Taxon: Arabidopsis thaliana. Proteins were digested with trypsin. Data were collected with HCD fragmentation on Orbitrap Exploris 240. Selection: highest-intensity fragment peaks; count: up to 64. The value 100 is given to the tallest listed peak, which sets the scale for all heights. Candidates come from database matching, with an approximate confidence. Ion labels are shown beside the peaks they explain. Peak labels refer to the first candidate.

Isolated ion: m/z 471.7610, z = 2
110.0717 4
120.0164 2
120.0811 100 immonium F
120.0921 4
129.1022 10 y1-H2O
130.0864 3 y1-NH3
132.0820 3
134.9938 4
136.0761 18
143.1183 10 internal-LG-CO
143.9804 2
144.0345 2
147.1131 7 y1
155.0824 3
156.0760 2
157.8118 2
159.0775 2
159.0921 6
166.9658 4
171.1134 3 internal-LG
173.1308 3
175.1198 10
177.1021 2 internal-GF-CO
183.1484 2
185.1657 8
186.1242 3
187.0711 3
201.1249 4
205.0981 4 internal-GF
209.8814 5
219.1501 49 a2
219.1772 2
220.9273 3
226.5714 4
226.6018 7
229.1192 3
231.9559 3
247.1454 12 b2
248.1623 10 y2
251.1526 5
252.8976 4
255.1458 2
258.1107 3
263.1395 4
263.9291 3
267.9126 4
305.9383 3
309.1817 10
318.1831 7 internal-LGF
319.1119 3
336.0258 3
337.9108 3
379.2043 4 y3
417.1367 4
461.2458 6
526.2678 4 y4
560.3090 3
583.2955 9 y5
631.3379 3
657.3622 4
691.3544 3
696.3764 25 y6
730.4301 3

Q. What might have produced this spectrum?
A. FVLGFMTK [99%]

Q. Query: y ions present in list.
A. y1, y2, y3, y4, y5 and y6.

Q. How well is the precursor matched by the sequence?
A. Using the theoretical m/z of 471.7595, one obtains an error of +3.2 ppm.